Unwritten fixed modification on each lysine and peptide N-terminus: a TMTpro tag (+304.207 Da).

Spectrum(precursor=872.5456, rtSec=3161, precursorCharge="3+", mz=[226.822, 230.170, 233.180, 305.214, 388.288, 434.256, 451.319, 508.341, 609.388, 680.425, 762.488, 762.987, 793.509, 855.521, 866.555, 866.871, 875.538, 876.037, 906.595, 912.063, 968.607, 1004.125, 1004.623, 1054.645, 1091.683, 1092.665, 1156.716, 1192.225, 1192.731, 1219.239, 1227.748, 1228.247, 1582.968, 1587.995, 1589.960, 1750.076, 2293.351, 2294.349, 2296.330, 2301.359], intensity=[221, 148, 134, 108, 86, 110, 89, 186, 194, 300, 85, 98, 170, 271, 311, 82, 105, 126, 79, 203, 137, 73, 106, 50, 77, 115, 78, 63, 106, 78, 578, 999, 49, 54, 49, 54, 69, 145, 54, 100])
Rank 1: EKPQKGEIIATGK [99%]
Modifications: only the fixed ones; Formula: C93[13C]28H207N21[15N]8O32; Precursor error: -0.6 ppm; Cleavages seen: 10 of 12; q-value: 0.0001; Protein match: Co-chaperonin GroES (groES, Q6MRI2); Protein positions: 38-50; Neutral mass: 2614.615 Da; Stretches of unproven order: P3-Q4, G6-E7
Fragment assignments: 305.21: whole tag | 434.26: b1 | 451.32: y1 | 508.34: y2 | 609.39: y3 | 680.43: y4 | 762.49: b5^2+ | 762.99: y9^2+ | 793.51: y5 | 855.52: b7^2+ | 866.56: b2 | 866.87: prec-NH3^3+ | 875.54: y11^2+ | 876.04: y11^2+ 13C | 906.60: y6 | 912.06: b8^2+ | 968.61: b9^2+ | 1004.13: b10^2+ | 1004.62: b10^2+ 13C | 1054.65: b11^2+ | 1092.67: y8 | 1750.08: y11

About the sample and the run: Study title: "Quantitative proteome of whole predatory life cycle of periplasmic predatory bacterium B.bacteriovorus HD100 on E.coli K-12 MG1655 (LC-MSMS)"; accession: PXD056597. The origin of the sample is Bdellovibrio bacteriovorus HD100. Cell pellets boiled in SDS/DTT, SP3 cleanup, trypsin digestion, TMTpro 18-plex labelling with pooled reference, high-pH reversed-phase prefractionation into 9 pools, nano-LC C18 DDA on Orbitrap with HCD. Conditions of this sample: strain: HD100 and K-12 MG1655; material: cell pellet; genotype: wild type; medium: Ca/HEPES buffer. Digest: trypsin. These spectra were measured on Orbitrap Fusion Lumos.